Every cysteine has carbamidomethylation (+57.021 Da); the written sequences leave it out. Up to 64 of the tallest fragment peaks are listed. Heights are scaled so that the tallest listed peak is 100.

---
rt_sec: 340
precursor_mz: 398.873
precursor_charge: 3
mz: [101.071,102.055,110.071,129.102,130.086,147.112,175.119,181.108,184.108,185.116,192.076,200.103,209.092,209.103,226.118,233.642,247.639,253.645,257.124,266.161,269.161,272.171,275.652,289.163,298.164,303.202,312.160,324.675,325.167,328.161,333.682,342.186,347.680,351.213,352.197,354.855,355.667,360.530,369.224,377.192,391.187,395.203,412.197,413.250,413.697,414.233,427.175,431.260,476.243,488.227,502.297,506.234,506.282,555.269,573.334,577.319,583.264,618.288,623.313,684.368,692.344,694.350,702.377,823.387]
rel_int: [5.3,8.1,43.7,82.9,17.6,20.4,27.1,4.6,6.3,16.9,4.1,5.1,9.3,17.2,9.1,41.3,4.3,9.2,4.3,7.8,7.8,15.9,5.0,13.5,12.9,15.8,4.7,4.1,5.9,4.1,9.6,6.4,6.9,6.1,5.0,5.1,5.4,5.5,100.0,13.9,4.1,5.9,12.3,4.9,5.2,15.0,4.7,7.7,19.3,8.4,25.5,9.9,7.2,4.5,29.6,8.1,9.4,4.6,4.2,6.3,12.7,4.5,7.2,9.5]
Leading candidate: DKKMDAHPPR, probability 0.99
Calculated monoisotopic mass: 1193.5975 Da
Share of listed intensity explained: 40%
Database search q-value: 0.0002
Measured neutral mass: 1193.597 Da
Stretches of unproven order: none
Assigned peaks: 110.071 Imm-H; 175.119 y1+; 185.116 y3++; 226.118 b2-H2O+; 253.645 y4++; 272.171 y2+; 289.163 y5++; 351.213 y3-H2O+; 352.197 y3-NH3+; 360.530 y9+++; 369.224 y3+; 412.197 y7++; 413.697 b7++; 476.243 y8++; 506.282 y4+; 577.319 y5+; 618.288 b5+; 692.344 y6+; 823.387 y7+
Probably mixed in: HKEVEAAQGVK (3+, m/z 399.22): 147.112 y1+; 266.161 b2+; 303.202 y3+; 395.203 b3+; 431.260 y4+; 502.297 y5+; 573.334 y6+; 623.313 b5+; 694.350 b6+; 702.377 y7+

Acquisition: The sample material stems from Homo sapiens. Sample conditions: material: right atrium biopsy; clinical group: mitral valve regurgitation; fraction: 8. The peptides come from proteins digested with trypsin. Which instrument and fragmentation? Q Exactive and HCD.